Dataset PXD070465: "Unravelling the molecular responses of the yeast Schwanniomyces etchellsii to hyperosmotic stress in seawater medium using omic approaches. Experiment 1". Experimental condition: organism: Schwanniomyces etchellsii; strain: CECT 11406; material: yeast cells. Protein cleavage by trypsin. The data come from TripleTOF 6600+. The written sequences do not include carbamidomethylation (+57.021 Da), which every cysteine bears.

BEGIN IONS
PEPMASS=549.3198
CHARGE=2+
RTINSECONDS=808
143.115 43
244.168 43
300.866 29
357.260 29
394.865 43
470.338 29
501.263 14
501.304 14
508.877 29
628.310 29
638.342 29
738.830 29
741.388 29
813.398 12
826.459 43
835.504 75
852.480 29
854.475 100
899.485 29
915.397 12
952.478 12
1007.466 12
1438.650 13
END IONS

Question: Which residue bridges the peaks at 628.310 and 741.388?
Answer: gap=113.078; residue=leucine or isoleucine (L/I); residue mass=113.084

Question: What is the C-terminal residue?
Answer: K, lysine.

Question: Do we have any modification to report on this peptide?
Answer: No.

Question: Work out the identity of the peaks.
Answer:
m/z 244.168: y2
m/z 470.338: y4
m/z 835.504: y7
m/z 628.310: b5
m/z 741.388: b6
m/z 854.475: b7

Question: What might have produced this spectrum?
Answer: YVEHVIIPK
Posterior probability: 98%

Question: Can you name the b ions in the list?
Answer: b5, b6 and b7.